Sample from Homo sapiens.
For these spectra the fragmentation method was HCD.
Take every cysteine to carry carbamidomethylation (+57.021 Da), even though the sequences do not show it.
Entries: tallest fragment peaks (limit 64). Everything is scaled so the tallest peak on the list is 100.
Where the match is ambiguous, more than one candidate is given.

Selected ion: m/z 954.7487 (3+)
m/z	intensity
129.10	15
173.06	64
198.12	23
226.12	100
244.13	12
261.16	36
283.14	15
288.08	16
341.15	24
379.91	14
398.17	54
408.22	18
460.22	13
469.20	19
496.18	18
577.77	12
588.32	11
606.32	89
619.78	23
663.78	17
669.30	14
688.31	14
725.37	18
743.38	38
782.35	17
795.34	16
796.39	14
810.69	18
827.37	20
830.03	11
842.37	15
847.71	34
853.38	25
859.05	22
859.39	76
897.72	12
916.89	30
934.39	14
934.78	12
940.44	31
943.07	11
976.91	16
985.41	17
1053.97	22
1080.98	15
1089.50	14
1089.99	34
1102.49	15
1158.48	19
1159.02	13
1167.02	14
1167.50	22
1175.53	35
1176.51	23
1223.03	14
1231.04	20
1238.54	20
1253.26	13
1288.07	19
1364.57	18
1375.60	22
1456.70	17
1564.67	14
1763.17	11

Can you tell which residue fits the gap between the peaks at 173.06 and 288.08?
A difference of 115.02 is observed; it matches aspartate (D), residue mass 115.03.

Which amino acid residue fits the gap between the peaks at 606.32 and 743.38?
For a gap of 137.06, the match is histidine (H), with residue mass 137.06.

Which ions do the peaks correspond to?
y1-H2O: 129.10
b1: 173.06
y2-NH3: 244.13
y2: 261.16
PQG internal: 283.14
b2: 288.08
DPQ internal: 341.15
DPQG internal: 398.17
y3: 408.22
PTFN internal: 460.22
PQGDA internal: 469.20
HDQD internal: 496.18
y5-H2O: 588.32
y5: 606.32
y10²⁺: 619.78
y11²⁺: 688.31
y6-H2O: 725.37
y6: 743.38
y13²⁺: 782.35
y19-NH3²⁺: 1080.98
y19²⁺: 1089.50
y21-NH3²⁺: 1167.02
b11-NH3: 1167.50
y21²⁺: 1175.53
y22-NH3²⁺: 1231.04
y10: 1238.54
y23²⁺: 1288.07

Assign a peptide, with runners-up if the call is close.
[+43.0058]-EDPQGDAAQKTDTSHHDQDHPTFNK
Confidence: 0.99

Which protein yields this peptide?
Alpha-1-antitrypsin (SERPINA1, P01009), residues 25 to 49.

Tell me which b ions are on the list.
b1 and b2.

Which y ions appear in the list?
y2, y3, y5, y6, y10, y11, y13, y19, y21 and y23.